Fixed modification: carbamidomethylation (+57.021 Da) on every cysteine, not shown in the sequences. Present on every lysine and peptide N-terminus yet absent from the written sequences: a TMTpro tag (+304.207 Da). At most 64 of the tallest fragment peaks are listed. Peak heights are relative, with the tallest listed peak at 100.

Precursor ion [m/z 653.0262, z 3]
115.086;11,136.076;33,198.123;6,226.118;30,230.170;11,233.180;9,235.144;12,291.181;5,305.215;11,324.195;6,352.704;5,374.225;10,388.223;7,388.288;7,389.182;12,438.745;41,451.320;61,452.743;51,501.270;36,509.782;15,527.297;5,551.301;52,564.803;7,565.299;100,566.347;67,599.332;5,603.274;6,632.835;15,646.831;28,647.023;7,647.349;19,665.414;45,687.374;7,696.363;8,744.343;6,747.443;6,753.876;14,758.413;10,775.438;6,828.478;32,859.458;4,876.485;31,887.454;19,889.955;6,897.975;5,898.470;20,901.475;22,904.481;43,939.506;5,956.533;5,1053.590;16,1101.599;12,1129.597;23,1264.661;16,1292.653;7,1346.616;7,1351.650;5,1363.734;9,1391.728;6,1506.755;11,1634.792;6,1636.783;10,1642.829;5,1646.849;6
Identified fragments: b8 2+ 565.299 | y2 566.347 | y1 451.320 | b6 2+ 452.743 | y3 665.414 | b6 904.481 | b7 2+ 501.270 | Imm-Y 136.076 | y4 828.478 | a6 876.485 | int PQ 226.118 | b9 2+ 646.831 | b8 1129.597 | precursor-NH3 3+ 647.349 | b6-NH3 887.454 | a9 1264.661 | y6 1053.590 | b11 2+ 753.876 | int PQY 389.182 | a8 1101.599 | cleaved tag 305.215 | b11 1506.755 | b5-NH3 758.413 | a10 1363.734 | b10 2+ 696.363 | precursor-H2O 3+ 647.023 | b9 1292.653 | b5 2+ 388.223 | b4-NH3 687.374 | b3 2+ 324.195 | int PQYVD 603.274 | a5 747.443 | b5 775.438 | int PQ-CO 198.123 | b10 1391.728 | y5-NH3 939.506 | y6 2+ 527.297 | b4 2+ 352.704 | y5 956.533
Peptide candidates:
  RGEGAEPQYVDK (99%)
Mods: only the fixed ones
Formula: C73[13C]14H139N19[15N]4O27
Calculated mass: 1956.0562 Da
Share of listed intensity explained: 73%
Backbone bonds with an ion: 9 of 11
Protein: Fructosamine-3-kinase (FN3K, Q9H479)
Position in protein: 131-142
Measured neutral mass: 1956.057 Da
Residues the ladder does not order: R1-E3

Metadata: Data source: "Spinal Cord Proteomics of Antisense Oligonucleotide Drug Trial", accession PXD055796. In terms of species, the sample is from Homo sapiens. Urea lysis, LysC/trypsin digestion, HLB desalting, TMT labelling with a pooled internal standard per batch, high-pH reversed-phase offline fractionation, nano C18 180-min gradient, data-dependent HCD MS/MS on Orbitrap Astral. The sample: run type: fraction series; material: spinal cord tissue; extract: high-pH reversed-phase peptide fraction; fraction: 56. Digestion protease: trypsin. Spectra were recorded on Orbitrap Astral using HCD fragmentation.